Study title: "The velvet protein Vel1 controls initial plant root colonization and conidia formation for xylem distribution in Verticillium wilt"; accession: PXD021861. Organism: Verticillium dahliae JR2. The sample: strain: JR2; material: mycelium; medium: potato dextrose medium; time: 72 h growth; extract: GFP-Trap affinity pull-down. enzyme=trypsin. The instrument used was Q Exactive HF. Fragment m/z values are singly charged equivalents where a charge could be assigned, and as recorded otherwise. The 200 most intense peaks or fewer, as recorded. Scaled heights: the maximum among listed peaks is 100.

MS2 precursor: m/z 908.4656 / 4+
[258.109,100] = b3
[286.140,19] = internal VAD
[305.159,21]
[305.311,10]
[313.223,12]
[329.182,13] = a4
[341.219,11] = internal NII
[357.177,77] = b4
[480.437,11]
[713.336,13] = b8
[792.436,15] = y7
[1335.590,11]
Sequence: [Acetyl]-SGAVADLGLVGLAVMGQNIILNM[Oxidation]ADHGYTIAAFNR
Confidence: 0.30
Not ruled out: [Acetyl]-SGAVADLGLVGLAVM[Oxidation]GQNIILNMADHGYTIAAFNR, 0.25